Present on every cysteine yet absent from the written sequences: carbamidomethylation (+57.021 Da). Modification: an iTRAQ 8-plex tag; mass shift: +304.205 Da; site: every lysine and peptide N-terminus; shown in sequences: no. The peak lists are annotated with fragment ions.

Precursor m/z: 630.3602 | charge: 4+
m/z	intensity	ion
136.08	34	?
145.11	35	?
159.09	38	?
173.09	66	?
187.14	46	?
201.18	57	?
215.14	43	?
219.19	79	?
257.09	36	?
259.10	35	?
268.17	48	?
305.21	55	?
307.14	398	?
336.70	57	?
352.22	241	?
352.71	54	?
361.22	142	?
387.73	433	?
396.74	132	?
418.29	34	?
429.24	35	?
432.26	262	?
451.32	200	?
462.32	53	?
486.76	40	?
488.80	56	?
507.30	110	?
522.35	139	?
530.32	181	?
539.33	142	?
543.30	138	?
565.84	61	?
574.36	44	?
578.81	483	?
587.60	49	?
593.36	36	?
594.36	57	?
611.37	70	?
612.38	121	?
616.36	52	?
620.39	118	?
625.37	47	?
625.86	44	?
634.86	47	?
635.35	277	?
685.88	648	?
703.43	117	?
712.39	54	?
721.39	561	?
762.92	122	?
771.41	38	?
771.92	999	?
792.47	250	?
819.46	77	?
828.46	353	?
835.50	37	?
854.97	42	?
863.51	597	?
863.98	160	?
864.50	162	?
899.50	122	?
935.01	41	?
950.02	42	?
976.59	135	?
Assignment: unknown
Precursor neutral mass: 2517.412 Da

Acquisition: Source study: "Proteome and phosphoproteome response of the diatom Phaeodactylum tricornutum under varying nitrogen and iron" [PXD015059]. The sample material stems from Phaeodactylum tricornutum. Sample details: material: cells. The peptides result from digestion with trypsin. Spectrometer: LTQ Orbitrap Velos.